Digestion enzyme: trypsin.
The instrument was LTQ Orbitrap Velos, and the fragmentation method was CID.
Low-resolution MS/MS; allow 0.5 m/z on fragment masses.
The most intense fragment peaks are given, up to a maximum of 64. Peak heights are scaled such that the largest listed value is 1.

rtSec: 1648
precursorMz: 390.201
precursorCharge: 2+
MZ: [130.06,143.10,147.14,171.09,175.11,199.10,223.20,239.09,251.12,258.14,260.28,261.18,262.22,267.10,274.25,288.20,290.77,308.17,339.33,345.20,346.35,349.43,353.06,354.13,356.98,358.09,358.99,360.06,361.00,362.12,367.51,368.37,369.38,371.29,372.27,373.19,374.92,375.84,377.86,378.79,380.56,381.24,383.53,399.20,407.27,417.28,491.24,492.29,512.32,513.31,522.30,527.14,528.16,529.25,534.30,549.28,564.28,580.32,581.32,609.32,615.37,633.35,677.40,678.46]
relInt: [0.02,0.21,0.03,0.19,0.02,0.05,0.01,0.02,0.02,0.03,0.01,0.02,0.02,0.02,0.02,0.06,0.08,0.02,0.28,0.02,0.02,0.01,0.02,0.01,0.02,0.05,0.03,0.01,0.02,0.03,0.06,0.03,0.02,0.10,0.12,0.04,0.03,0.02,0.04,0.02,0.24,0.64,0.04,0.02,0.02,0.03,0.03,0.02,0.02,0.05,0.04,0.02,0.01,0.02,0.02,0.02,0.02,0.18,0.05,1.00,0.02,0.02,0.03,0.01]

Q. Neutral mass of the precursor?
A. By the relation M = (m/z − 1.00728) × 2, M is 778.387 Da.

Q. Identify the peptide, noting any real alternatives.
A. GISDLM(ox)K
Reliability: 90%
Close rivals: none close

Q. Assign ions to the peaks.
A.
609.32,y5
381.24,precursor-H2O^2+
143.10,a2
171.09,b2
522.30,y4
258.14,b3
147.14,y1
633.35,b6
345.20,a4

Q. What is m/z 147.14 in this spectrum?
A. m/z 147.14 = y1; the last residue (K), charge 1+.

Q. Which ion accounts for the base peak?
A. The signal at m/z 609.32 corresponds to y5, namely the last 5 residues (SDLMK), charge 1+.

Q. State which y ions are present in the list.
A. y1, y4 and y5.